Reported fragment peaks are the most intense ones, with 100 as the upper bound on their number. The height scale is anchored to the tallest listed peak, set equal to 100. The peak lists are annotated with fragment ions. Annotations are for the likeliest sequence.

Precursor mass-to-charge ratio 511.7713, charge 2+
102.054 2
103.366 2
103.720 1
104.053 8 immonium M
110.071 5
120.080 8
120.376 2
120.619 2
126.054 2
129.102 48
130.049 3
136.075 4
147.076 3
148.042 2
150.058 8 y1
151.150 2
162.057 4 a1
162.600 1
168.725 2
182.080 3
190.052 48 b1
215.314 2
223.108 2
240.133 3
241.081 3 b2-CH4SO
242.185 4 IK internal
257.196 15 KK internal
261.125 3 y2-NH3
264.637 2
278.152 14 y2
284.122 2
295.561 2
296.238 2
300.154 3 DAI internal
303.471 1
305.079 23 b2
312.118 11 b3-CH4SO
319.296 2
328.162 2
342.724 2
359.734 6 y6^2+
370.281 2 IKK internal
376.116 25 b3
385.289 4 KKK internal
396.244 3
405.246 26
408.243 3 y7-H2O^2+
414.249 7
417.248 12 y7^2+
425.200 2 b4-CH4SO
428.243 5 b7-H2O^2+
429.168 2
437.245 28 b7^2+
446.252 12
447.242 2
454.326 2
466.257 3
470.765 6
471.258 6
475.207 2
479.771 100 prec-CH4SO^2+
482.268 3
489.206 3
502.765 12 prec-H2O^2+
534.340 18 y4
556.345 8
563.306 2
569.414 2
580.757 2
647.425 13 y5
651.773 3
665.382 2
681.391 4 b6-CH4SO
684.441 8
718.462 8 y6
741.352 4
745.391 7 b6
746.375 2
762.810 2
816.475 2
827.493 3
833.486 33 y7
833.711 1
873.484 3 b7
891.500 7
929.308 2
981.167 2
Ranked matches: {"(+42.01)-M(+15.99)DAIKKKM": "confident"}
Modifications: acetylation on the N-terminus and oxidation on M1
Molecular formula: C43H79N11O13S2
Cleavages seen: 6 of 7

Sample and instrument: Source organism: Homo sapiens. Spectra were acquired by HCD fragmentation.